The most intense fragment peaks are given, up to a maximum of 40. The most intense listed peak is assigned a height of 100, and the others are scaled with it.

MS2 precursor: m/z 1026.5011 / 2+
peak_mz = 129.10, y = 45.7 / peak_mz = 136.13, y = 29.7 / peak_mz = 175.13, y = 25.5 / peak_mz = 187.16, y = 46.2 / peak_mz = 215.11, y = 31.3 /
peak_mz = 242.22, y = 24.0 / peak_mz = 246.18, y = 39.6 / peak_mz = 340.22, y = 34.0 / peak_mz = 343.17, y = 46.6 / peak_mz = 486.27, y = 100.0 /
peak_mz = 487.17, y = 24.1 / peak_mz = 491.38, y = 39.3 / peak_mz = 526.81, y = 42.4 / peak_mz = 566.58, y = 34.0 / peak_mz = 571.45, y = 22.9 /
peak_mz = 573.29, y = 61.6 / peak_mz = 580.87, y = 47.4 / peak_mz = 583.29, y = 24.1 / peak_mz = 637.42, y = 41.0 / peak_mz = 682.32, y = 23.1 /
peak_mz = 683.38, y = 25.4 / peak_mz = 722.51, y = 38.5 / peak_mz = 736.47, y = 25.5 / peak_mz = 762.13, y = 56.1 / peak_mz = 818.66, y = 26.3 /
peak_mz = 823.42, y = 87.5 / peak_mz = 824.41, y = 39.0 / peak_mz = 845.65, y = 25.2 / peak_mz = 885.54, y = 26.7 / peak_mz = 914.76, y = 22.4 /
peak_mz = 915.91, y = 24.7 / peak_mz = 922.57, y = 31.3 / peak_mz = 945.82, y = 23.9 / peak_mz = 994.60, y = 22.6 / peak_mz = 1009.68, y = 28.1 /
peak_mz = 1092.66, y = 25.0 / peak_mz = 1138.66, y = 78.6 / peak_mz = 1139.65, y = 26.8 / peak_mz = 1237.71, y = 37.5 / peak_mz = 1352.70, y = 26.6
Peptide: TLQLDEDVLCVSYSPNQK (very high, 99%)
Mods: none
Taxon: Homo sapiens
Residues the ladder does not order: T1-L2, L4-D5, L9-C10, P15-K18
Assigned peaks: 486.27 (y4), 823.42 (y7), 1138.66 (y10), 573.29 (y5), 343.17 (b3), 187.16 (a2), 129.10 (y1-H2O), 824.41 (y7 isotope), 1237.71 (y11), 215.11 (b2), 922.57 (y8), 136.13 (Y immonium), 1009.68 (b9-H2O), 1139.65 (y10 isotope), 1352.70 (y12), 736.47 (y6), 683.38 (b6-NH3), 487.17 (y4 isotope), 682.32 (b6-H2O), 571.45 (b5)

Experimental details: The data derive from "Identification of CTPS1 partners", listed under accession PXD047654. Sample source (organism): Homo sapiens. Proteolysis was carried out with trypsin. Measured on Orbitrap Fusion (HCD). Fragment tolerance: 0.5 m/z.